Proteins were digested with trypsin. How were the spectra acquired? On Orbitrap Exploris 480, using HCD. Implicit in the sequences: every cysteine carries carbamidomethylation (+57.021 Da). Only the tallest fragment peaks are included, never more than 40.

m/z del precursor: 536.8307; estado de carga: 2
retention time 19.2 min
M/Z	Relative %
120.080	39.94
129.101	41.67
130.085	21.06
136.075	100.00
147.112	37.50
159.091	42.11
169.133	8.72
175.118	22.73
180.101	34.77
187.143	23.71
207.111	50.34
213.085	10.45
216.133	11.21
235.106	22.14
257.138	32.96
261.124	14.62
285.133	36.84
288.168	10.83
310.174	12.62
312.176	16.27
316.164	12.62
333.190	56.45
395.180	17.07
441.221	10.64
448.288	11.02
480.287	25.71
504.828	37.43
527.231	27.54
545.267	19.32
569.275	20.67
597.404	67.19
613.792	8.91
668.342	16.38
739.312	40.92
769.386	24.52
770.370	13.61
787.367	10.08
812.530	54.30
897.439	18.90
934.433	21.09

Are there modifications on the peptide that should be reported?
Yes. On the peptide: oxidation on M2.

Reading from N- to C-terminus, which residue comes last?
It is arginine (R).

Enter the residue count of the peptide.
Length: 9 residues.

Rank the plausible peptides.
- IM(+15.99)SKPIIVR (prob. 0.99)

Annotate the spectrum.
y1 175.118
y5 597.404
y7 812.530
y8^2 480.287
b2 261.124
y8-64^2 448.288
precursor-64^2 504.828

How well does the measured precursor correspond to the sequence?
The error is -0.5 ppm, given a calculated m/z of 536.8310.

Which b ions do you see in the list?
b2.

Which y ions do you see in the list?
y1, y5, y7 and y8.

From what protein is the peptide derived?
Ubiquitin carboxyl-terminal hydrolase 7 (math-33, Q7JKC3), residues 52 to 60.